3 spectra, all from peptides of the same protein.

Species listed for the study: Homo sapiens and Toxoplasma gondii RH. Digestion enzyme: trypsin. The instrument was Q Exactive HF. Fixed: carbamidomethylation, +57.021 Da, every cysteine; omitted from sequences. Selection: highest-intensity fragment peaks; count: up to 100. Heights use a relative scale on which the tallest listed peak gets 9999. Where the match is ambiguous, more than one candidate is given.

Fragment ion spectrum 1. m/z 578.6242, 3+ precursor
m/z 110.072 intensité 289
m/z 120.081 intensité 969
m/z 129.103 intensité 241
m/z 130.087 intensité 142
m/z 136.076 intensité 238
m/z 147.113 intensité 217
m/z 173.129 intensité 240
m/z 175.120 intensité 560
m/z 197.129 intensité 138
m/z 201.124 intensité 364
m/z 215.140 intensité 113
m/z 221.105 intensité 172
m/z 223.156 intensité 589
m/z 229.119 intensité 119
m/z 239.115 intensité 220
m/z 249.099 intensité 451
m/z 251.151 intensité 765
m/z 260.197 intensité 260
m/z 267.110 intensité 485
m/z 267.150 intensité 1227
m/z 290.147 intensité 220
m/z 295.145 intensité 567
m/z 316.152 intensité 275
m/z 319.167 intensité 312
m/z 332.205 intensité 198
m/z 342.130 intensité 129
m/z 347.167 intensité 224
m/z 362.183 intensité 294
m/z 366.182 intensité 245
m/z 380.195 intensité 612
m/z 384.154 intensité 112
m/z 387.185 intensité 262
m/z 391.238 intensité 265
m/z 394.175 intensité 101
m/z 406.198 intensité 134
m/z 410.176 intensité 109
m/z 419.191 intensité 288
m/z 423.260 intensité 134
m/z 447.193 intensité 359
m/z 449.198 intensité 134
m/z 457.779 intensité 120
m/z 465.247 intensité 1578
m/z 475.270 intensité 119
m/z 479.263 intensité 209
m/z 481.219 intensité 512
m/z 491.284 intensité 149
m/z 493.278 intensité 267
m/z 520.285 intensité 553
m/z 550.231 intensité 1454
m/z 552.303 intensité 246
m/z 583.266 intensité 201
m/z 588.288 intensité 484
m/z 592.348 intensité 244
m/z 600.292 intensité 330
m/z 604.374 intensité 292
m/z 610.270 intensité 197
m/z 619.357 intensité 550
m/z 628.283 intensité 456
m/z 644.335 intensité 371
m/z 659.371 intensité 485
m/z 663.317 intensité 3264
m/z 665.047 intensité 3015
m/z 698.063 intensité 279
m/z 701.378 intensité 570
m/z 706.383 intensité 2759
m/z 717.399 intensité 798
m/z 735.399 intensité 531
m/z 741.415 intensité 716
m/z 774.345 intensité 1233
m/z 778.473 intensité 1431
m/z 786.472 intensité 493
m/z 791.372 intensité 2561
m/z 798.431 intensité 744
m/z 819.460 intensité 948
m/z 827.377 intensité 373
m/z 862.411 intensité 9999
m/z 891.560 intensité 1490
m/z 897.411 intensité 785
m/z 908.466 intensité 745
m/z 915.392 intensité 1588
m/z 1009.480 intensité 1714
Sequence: THNGAFTGEISVEMIK
Estimated confidence: 0.99
Other candidates: none
Fragment matches: 110.072 = imm(H), 120.081 = imm(F), 129.103 = y1-H2O, 130.087 = y1-NH3, 147.113 = y1, 221.105 = b2-H2O, 239.115 = b2, 260.197 = y2, 316.152 = internal-SVE, 387.185 = internal-GEIS, 391.238 = y3, 410.176 = b4, 447.193 = internal-SVEM, 449.198 = b9-H2O^2, 481.219 = b5, 520.285 = y4, 600.292 = a6, 610.270 = b6-H2O, 619.357 = y5, 628.283 = b6, 663.317 = b13-H2O^2, 706.383 = y6, 819.460 = y7, 915.392 = b9
Probable second peptide in the scan: FFAQLMEDR (2+, m/z 578.78): 175.120 = y1, 290.147 = y2, 295.145 = b2, 366.182 = b3, 419.191 = y3, 550.231 = y4, 791.372 = y6, 862.411 = y7, 1009.480 = y8

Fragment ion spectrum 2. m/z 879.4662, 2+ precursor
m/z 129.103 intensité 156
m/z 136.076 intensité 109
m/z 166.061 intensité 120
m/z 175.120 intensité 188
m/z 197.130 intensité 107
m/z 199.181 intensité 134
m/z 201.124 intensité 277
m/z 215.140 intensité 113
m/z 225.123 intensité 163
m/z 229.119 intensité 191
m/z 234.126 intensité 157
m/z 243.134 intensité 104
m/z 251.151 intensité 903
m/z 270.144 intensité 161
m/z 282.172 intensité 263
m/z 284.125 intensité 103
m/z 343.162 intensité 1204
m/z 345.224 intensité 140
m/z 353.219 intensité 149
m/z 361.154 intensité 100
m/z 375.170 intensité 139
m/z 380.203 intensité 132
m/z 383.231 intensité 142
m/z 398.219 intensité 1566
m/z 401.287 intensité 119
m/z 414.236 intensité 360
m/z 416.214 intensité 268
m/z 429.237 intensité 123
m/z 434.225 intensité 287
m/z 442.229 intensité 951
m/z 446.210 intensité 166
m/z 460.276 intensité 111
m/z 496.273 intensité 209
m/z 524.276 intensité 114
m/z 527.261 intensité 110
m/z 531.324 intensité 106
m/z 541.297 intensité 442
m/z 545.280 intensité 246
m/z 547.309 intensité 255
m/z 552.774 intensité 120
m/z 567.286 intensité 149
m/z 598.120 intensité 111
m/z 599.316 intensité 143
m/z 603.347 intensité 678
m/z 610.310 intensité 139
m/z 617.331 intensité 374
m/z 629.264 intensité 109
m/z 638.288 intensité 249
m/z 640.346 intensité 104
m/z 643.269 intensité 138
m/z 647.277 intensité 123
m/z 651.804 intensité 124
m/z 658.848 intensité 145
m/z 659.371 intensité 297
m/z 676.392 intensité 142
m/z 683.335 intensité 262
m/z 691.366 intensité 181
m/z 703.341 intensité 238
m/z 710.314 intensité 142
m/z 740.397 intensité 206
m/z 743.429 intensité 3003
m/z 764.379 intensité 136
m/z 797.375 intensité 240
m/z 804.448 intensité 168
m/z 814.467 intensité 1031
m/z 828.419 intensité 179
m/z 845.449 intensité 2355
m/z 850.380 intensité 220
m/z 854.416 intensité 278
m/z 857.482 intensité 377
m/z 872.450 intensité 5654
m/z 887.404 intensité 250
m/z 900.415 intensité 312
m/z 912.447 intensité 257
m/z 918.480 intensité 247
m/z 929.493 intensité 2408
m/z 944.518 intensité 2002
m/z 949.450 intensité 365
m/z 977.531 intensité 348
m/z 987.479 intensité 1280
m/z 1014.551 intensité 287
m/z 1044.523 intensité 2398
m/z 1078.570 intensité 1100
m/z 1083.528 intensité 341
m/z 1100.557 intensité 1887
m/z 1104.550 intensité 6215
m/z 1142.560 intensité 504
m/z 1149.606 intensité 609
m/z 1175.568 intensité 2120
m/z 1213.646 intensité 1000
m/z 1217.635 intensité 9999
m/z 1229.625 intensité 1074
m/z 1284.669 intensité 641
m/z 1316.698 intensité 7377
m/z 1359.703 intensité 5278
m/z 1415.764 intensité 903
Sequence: DLNVVLCVGEQLKDR
Estimated confidence: 0.99
Other candidates: none
Fragment matches: 175.120 = y1, 201.124 = a2, 229.119 = b2, 343.162 = b3, 414.236 = a4, 442.229 = b4, 524.276 = b5-NH3, 531.324 = y4, 541.297 = b5, 552.774 = y9^2, 658.848 = y11^2, 659.371 = y5, 797.375 = b7-NH3, 828.419 = y7-NH3, 845.449 = y7, 944.518 = y8, 1104.550 = y9, 1217.635 = y10, 1316.698 = y11, 1415.764 = y12

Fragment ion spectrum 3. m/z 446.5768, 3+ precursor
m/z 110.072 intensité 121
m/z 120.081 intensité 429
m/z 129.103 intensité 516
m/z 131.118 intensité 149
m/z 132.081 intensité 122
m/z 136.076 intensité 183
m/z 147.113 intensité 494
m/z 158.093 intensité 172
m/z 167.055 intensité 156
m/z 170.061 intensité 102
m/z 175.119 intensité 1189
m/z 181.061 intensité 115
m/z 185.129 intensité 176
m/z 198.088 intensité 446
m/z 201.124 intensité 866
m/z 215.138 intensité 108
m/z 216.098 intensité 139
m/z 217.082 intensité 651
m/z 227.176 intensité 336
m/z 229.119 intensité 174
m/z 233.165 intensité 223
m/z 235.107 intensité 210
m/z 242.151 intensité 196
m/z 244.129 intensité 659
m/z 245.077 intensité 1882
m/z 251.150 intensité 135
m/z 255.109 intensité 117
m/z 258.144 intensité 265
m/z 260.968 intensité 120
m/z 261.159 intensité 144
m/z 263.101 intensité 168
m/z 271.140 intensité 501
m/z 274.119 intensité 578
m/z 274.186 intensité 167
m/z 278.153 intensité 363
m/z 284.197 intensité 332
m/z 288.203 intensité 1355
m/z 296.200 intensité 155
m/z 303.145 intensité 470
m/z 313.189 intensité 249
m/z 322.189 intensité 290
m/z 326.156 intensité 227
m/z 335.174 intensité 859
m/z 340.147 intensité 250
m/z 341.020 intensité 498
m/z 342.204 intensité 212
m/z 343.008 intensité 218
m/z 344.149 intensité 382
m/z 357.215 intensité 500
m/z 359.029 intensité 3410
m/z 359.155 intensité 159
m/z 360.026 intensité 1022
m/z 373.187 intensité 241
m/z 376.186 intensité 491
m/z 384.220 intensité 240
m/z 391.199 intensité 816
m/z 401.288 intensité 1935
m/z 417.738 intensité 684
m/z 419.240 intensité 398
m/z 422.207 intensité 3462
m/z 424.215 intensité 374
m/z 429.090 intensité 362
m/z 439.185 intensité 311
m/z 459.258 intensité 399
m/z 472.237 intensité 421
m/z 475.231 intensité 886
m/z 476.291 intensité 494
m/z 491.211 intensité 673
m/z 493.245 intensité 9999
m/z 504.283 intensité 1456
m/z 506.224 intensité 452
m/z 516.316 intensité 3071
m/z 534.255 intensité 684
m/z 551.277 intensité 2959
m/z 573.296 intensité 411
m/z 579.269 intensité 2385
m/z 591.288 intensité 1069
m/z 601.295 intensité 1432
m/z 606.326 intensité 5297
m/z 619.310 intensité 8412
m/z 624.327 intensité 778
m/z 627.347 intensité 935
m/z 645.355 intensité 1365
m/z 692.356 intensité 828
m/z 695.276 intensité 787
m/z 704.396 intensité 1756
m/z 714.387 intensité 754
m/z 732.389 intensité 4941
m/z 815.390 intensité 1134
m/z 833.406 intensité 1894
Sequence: KDFLDIIASGMK
Estimated confidence: 0.99
Other candidates: none
Fragment matches: 120.081 = imm(F), 129.103 = y1-H2O, 147.113 = y1, 185.129 = internal-IA, 198.088 = internal-ASG-H2O, 201.124 = internal-LD-CO, 216.098 = internal-ASG, 227.176 = internal-II, 229.119 = internal-LD, 233.165 = internal-FL-CO, 235.107 = internal-DF-CO, 244.129 = b2, 261.159 = internal-FL, 263.101 = internal-DF, 278.153 = y2, 335.174 = y3, 342.204 = internal-LDI, 373.187 = b3-H2O, 376.186 = internal-DFL, 391.199 = b3, 422.207 = y4, 475.231 = y5-H2O, 476.291 = a4, 491.211 = internal-DFLD, 493.245 = y5, 504.283 = b4, 601.295 = b5-H2O, 606.326 = y6, 619.310 = b5, 704.396 = a6, 714.387 = b6-H2O, 732.389 = b6

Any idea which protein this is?
Triosephosphate isomerase (BN1205_066900, B9PMJ9, Toxoplasma gondii).

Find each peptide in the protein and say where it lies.
THNGAFTGEISVEMIK (69-84), DLNVVLCVGEQLKDR (121-135), KDFLDIIASGMK (239-250).

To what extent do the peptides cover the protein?
They cover 17% of the protein, 43 of its 253 residues.